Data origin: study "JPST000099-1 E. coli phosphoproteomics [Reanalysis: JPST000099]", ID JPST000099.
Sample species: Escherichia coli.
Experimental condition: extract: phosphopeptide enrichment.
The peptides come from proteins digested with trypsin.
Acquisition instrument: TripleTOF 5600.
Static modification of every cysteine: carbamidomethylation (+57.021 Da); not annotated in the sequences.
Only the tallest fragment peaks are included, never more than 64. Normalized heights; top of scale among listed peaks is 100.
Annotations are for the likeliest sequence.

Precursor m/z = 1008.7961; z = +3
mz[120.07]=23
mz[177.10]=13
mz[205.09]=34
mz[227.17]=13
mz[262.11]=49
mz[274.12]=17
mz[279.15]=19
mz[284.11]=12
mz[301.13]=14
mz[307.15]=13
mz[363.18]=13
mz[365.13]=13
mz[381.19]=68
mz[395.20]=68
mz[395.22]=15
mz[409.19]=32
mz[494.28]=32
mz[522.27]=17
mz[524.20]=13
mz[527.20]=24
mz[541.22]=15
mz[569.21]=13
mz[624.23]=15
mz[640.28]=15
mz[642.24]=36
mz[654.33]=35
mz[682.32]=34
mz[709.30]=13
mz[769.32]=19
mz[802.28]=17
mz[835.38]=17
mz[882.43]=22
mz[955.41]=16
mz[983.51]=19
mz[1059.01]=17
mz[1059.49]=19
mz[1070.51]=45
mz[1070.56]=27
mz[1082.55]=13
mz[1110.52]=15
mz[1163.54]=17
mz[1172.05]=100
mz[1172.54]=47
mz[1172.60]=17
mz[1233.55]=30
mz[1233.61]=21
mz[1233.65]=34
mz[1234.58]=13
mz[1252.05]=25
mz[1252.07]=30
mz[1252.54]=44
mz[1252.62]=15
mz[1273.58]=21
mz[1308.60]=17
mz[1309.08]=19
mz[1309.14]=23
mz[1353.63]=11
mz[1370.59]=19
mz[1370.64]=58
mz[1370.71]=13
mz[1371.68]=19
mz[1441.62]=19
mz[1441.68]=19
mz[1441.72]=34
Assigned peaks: 381.19 a4; 395.20 y3; 409.19 b4; 494.28 a5; 522.27 b5; 624.23 y5-NH3; 769.32 y6; 882.43 y7; 1070.51 y9; 1233.55 y10; 1252.05 y22(2+); 1252.54 y22(2+) iso1; 1308.60 y23(2+); 1370.64 y11
Candidates:
* GFGFICPEGGGEDIFAHYSTIQMDGYR: 0.90
Mods: only the fixed ones | Chemical formula: C135H190N34O42S2 | Monoisotopic mass: 3023.3218 Da | Share of listed intensity explained: 31% | Backbone bonds with an ion: 8 of 26 | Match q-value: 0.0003 | From protein: Cold shock-like protein CspD (cspD, P0A970) | Taxon: Escherichia coli | Observed mass: 3023.366 Da | Residues the ladder does not order: G1-F4, C6-A16, S19-T20, Q22-D24, G25-R27